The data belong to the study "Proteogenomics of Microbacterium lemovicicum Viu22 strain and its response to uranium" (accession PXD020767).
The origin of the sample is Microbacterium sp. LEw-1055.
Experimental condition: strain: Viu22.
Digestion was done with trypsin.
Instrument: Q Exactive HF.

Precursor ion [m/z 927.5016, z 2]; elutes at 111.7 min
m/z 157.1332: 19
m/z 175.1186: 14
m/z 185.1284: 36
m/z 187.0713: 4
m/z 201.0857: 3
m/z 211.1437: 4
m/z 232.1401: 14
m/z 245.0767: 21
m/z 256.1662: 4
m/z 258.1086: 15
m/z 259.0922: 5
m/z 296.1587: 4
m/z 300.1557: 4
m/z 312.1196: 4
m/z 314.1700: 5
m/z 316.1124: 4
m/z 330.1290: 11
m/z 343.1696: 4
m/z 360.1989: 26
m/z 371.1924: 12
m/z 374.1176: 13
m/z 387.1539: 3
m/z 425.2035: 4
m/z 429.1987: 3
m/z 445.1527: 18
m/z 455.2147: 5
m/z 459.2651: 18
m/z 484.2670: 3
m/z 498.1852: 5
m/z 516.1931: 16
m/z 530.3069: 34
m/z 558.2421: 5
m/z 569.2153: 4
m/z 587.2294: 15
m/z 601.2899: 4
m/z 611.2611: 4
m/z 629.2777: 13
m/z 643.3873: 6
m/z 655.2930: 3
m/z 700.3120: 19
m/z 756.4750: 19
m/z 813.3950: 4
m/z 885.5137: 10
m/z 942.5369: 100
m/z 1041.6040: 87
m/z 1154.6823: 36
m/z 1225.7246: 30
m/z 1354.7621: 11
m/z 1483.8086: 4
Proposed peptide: LAADEEAIVGELLAVQGR
ID confidence: high
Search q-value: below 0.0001
Observed mass: 1852.989 Da
Fragment ions: 175.1186 is y1, 232.1401 is y2, 360.1989 is y3, 459.2651 is y4, 530.3069 is y5, 643.3873 is y6, 756.4750 is y7, 885.5137 is y8, 942.5369 is y9, 1041.6040 is y10, 1154.6823 is y11, 1225.7246 is y12, 1354.7621 is y13, 1483.8086 is y14, 185.1284 is b2, 256.1662 is b3, 371.1924 is b4, 629.2777 is b6, 700.3120 is b7, 813.3950 is b8, 343.1696 is y3-NH3, 611.2611 is b6-H2O, 157.1332 is a2, 187.0713 is internal-AD, 201.0857 is internal-EA, 245.0767 is internal-DE, 258.1086 is internal-AAD, 259.0922 is internal-EE, 296.1587 is internal-EAI-H2O, 300.1557 is internal-GEL, 312.1196 is internal-EEA-H2O, 314.1700 is internal-EAI, 316.1124 is internal-ADE, 330.1290 is internal-EEA, 374.1176 is internal-DEE, 445.1527 is internal-ADEE